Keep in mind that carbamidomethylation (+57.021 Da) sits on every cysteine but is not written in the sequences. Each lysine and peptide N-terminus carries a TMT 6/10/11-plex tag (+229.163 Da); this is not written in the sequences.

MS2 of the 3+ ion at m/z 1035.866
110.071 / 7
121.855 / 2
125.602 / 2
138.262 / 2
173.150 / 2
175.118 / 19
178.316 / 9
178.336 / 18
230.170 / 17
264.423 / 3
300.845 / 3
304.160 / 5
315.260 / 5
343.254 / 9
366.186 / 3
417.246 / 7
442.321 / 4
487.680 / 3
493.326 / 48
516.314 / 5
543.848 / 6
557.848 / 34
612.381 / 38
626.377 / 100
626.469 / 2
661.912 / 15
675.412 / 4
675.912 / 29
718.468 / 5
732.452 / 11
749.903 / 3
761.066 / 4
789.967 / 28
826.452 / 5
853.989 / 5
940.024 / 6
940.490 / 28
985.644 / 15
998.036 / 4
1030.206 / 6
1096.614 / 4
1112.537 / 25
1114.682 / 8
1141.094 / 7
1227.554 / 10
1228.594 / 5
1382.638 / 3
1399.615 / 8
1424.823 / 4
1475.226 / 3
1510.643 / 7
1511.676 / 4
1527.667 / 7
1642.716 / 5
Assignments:
y1 +R	175.118
y2 +E	304.160
y3 +I	417.246
y4 +V	516.314
y6 +FY	826.452
y7 +N	940.490
y9 +GD	1112.537
y10 +D	1227.554
y12 +GD	1399.615
y13 +Q	1527.667
y14 +D	1642.716
b1 +I	343.254
b2 +V	442.321
b5 +KAD	985.644
b5^2	493.326
b6 +E	1114.682
b6^2	557.848
b7^2 +H	626.377
b8^2 +V	675.912
b9^2 +I	732.452
b10^2 +D	789.967
b11^2 +Q	853.989
b13^2 +GD	940.024
y13-NH3	1510.643
a1	315.260
precursor-NH3^3	1030.206
immonium H	110.071
whole tag	230.170
Putative peptide: IVKADEHVIDQGDDGDNFYVIER, 0.99
PTMs: only the fixed ones
Formula: C131[13C]8H215N33[15N]2O45
Theoretical neutral mass: 3104.5820 Da
Explained intensity: 74%
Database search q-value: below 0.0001
Organism: Homo sapiens
Precursor neutral mass: 3104.576 Da
Residues the ladder does not order: K3-D5, G12-D13, G15-D16, F18-Y19

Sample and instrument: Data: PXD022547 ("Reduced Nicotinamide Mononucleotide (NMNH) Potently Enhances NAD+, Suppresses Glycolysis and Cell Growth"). The sample was prepared from Homo sapiens. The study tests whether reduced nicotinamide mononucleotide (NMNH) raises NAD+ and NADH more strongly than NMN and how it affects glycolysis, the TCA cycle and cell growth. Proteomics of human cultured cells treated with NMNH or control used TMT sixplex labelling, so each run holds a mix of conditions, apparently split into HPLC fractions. The sample: material: cultured cells. Protein cleavage by trypsin. The peptide ions were fragmented by HCD; the mass spectrometer was Orbitrap Fusion Lumos.